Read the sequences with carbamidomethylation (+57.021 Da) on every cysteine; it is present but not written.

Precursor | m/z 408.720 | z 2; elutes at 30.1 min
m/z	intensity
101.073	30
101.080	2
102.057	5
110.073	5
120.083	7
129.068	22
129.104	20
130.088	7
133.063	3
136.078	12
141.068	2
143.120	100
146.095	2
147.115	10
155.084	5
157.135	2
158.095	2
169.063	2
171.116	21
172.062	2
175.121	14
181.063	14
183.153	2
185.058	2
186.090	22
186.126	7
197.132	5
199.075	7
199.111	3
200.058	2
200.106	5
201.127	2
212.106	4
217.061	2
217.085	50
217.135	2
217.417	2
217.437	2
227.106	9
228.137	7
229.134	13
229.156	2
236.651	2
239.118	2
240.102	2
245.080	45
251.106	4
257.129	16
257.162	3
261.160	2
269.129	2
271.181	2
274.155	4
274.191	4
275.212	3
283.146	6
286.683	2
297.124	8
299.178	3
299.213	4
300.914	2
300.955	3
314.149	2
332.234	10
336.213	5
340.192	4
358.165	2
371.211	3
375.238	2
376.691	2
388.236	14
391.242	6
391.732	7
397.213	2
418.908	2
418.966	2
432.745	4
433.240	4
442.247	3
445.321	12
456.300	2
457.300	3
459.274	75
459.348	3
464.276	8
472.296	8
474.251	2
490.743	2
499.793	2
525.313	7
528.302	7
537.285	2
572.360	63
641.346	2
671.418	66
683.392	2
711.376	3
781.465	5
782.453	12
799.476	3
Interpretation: DEIANVR
Assignment confidence: 0.98
Modified residues: none | Chemical formula: C33H57N11O13 | Theoretical neutral mass: 815.4137 Da | Matched intensity: 31% | Species: Brochothrix thermosphacta
Fragment annotation: y4 at 459.274, y5 at 572.360, a2 at 217.085, b2 at 245.080, y3 at 388.236, y1 at 175.121, imm. E at 102.057, y2 at 274.191, y3-NH3 at 371.211, y4-NH3 at 442.247, y2-NH3 at 257.162, y1-NH3 at 158.095, b3 at 358.165, y6-H2O at 683.392, y5²⁺ at 286.683
Likely also present: GLGAGAQPEIGKK (3+), giving y1 at 147.115, b2 at 171.116, b3 at 228.137, y2 at 275.212, b4 at 299.178, y3 at 332.234, y4 at 445.321, y6 at 671.418, y7 at 799.476

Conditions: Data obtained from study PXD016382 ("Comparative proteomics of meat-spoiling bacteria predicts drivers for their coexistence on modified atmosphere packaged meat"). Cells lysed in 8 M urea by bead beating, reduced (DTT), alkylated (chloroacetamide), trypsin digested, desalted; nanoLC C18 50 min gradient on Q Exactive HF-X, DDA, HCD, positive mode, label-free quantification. Sample conditions: material: bacterial cells; medium: meat simulation medium; time: exponential growth phase. The protease used was trypsin. MS/MS on Q Exactive HF-X, fragmentation by HCD.